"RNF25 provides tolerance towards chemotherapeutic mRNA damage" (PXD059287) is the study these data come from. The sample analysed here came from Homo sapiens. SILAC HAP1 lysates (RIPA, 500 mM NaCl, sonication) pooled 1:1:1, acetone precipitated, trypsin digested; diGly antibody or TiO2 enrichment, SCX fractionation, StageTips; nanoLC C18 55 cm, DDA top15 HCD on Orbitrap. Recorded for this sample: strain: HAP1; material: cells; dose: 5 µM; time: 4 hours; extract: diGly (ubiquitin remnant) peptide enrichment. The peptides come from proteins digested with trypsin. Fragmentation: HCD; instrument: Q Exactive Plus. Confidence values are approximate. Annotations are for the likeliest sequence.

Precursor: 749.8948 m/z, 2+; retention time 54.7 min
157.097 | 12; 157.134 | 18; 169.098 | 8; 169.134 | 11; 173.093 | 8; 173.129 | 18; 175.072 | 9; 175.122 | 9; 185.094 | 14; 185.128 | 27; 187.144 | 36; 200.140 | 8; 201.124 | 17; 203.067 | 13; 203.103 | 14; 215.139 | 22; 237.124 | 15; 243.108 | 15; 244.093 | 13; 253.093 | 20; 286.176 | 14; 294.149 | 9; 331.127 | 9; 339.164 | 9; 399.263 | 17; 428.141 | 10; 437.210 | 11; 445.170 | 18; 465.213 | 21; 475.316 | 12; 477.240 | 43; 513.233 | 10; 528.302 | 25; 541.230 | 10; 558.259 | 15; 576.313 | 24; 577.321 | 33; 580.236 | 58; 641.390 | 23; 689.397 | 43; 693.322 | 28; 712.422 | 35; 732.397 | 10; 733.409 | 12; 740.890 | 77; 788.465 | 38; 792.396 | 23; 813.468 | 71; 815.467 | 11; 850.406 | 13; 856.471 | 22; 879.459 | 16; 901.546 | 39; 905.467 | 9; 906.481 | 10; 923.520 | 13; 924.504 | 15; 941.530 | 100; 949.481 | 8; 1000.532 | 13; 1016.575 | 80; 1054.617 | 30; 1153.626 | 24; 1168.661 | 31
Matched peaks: int. TA at 173.09; a2+ at 175.07; y1+ at 185.13; int. LT-CO at 187.14; b2+ at 203.07; int. LT at 215.14; int. QN at 243.11; int. DQ at 244.09; y2+ at 286.18; b3+ at 331.13; y3+ at 399.26; b4-NH3+ at 428.14; b4+ at 445.17; y4+ at 528.30; b5-NH3+ at 541.23; b5+ at 558.26; y10-NH3++ at 576.31; y5+ at 641.39; y6+ at 712.42; precursor-H2O++ at 740.89; y7+ at 813.47; y8-H2O+ at 923.52; y8-NH3+ at 924.50; y8+ at 941.53; y9+ at 1054.62; y10+ at 1168.66
Proposed peptides:
1) SDQNLQTALELTR[+10.0083], 0.99
Modifications: a heavy SILAC label on R13
Molecular formula: C55[13C]6H105N15[15N]4O24
Precursor error: +5.9 ppm
Backbone bonds with an ion: 11 of 12
Protein: Importin-7 (IPO7, O95373)
Protein positions: 490-502
Species: Homo sapiens
Order taken from the database: S1-D2